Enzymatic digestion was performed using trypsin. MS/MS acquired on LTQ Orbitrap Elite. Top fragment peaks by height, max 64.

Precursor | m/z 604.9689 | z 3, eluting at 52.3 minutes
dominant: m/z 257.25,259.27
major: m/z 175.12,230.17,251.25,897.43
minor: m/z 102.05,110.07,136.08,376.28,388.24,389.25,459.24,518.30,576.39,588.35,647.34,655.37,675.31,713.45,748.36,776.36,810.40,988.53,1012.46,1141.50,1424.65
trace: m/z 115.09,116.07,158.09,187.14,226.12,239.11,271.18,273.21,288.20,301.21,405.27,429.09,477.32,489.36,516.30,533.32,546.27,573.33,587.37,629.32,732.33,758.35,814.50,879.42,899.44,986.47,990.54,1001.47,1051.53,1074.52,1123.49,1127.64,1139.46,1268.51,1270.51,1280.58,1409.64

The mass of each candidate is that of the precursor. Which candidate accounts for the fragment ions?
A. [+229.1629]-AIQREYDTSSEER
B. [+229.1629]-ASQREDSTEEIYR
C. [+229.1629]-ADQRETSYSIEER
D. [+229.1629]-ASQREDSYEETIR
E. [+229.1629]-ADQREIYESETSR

It is D, [+229.1629]-ASQREDSYEETIR.

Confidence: confident
Explained peaks:
| m/z | ion |
|---|---|
| 175.12 | y1 |
| 288.20 | y2 |
| 389.25 | y3 |
| 518.30 | y4 |
| 647.34 | y5 |
| 810.40 | y6 |
| 897.43 | y7 |
| 1012.46 | y8 |
| 1141.50 | y9 |
| 301.21 | b1 |
| 388.24 | b2 |
| 516.30 | b3 |
| 1424.65 | b10 |
| 158.09 | y1-NH3 |
| 271.18 | y2-NH3 |
| 629.32 | y5-H2O |
| 879.42 | y7-H2O |
| 1123.49 | y9-H2O |
| 1280.58 | y10-NH3 |
| 655.37 | b4-NH3 |
| 899.44 | b6-NH3 |
| 986.47 | b7-NH3 |
| 273.21 | a1 |
| 102.05 | imm(E) |
| 136.08 | imm(Y) |
| 230.17 | cleaved tag |